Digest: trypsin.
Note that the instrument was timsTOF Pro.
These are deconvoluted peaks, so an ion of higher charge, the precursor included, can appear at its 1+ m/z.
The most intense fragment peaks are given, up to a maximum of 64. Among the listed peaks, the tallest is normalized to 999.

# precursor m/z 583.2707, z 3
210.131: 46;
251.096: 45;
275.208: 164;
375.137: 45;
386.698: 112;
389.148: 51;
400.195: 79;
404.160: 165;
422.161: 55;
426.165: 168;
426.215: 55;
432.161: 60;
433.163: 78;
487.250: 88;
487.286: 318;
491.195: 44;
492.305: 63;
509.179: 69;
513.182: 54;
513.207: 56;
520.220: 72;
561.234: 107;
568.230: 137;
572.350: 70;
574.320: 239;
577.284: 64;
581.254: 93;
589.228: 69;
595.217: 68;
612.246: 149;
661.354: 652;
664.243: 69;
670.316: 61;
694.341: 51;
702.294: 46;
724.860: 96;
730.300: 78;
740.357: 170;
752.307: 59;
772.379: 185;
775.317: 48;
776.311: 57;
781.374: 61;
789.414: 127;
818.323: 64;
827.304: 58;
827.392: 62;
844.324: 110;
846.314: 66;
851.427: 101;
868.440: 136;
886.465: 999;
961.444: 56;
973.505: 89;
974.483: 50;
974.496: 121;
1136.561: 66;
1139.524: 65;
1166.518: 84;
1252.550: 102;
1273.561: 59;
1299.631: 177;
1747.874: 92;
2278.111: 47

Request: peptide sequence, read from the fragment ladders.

The precursor ion (m/z 583.2707, charge 3+) has a neutral mass of 1746.790 Da.

The y ions, taken from the C-terminus, build up from water plus a proton (19.018):
y2 275.208: +256.190 = possibly K + K
y4 487.286: +212.078 = a gap, perhaps D + P
y5 574.320: +87.034 = S
y6 661.354: +87.034 = S
y7 789.414: +128.060 = Q
y8 886.465: +97.051 = P
y9 973.505: +87.040 = S
y10 1136.561: +163.056 = Y
y11 1299.631: +163.070 = Y
From the end of the y ladder to the whole peptide (MH+): 448.17 = an unresolved gap

b series, read from the N-terminus, beginning at a proton (1.007):
b? 612.246: +611.239 = an unresolved gap
b? 775.317: +163.071 = Y

Partial sequence: {448.17}YYSPQSS{212.078}{256.190}.

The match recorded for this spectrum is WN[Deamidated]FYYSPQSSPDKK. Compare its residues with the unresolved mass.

- WN[Deamidated]F: calculated 448.175, observed 448.17
- PD: calculated 212.080, observed 212.078
- KK: calculated 256.190, observed 256.190
The whole peptide comes to 1746.789 Da, against 1746.790 measured.

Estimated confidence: confident
Identified fragments: 275.21 (y2), 487.29 (y4), 574.32 (y5), 661.35 (y6), 789.41 (y7), 886.47 (y8), 973.51 (y9), 487.25 (y9++), 1136.56 (y10), 1299.63 (y11), 781.37 (y13++), 612.25 (b4), 775.32 (b5), 772.38 (y7-NH3), 386.70 (y7-NH3++), 432.16 (b3-NH3), 595.22 (b4-NH3), 844.32 (b6-H2O), 426.17 (int N[Deamidated]FY), 561.23 (int FYYS), 589.23 (int N[Deamidated]FYY)